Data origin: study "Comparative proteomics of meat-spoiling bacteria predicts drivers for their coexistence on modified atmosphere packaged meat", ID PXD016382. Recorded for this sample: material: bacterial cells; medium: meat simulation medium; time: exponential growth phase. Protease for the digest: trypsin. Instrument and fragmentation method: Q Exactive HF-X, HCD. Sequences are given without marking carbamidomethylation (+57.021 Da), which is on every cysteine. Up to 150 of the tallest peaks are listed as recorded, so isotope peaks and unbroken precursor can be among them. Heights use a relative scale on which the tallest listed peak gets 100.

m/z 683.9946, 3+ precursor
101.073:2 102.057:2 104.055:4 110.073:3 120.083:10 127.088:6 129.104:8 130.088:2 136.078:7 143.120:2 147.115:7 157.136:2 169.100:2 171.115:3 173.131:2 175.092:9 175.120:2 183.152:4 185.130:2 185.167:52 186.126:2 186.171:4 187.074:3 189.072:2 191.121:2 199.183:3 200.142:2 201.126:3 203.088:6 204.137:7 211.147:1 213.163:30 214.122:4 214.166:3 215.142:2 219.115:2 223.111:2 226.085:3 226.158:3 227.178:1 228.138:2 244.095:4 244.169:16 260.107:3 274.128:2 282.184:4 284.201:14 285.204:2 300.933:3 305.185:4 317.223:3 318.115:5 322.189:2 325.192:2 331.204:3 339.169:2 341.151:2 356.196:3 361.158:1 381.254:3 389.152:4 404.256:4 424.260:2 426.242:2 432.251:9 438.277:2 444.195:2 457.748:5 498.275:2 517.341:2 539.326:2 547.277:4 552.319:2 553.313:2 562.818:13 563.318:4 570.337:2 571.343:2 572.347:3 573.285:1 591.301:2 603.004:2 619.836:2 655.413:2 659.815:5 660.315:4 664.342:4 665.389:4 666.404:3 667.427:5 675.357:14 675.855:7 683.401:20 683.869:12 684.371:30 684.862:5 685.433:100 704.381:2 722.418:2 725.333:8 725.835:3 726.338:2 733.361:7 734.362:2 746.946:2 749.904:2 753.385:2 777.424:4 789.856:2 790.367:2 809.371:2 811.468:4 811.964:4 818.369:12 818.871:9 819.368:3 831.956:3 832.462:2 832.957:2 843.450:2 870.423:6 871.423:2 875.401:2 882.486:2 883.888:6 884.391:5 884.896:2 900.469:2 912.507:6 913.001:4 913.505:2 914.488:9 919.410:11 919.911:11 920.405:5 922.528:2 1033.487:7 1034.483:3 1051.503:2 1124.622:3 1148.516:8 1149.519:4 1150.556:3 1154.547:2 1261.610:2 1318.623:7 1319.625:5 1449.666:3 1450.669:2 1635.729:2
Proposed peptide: IVAMGEMGLDYHWDTSPK (prob. 99%)
Modifications: none; Monoisotopic mass: 2048.9336 Da; Precursor error: +13.8 ppm; Bonds covered: 16 of 17; Source protein: TatD family hydrolase (RAK27_11520, A0AAW9K7R4); Neutral mass: 2048.962 Da
Fragment matches: a2 185.167 | b2 213.163 | y2 244.169 | b3 284.201 | y14++ 818.369 | y16++ 919.410 | y16++ 13C 919.911 | internal-AM-CO 175.092 | y4 432.251 | y14++ 13C 818.871 | y1-H2O 129.104 | y9 1148.516 | y12++ 725.333 | y11 1318.623 | y8 1033.487 | y6 733.361 | Imm-Y 136.078 | y1 147.115 | y7 870.423 | internal-AM 203.088 | y15++ 883.888 | y11++ 659.815 | internal-MGE 318.115 | y16++ 13C2 920.405 | y15++ 13C 884.391 | y11 13C 1319.625 | internal-AMGE 389.152 | Imm-M 104.055 | a2 13C 186.171 | y5 547.277 | y9 13C 1149.519 | y11++ 13C 660.315 | y12++ 13C 725.835 | y12 1449.666 | y14++ 13C2 819.368 | y3 331.204 | internal-GE 187.074 | y8 13C 1034.483 | b2 13C 214.166 | Imm-H 110.073 | internal-VA 171.115 | y2-H2O 226.158 | y10 1261.610 | y12 13C 1450.669 | y7 13C 871.423 | y14-H2O++ 809.371 | Imm-E 102.057 | y12++ 13C2 726.338 | internal-VA-CO 143.120 | y13++ 789.856 | y1-NH3 130.088 | y14 1635.729 | y15++ 13C2 884.896 | y6 13C 734.362 | b3 13C 285.204 | internal-MG 189.072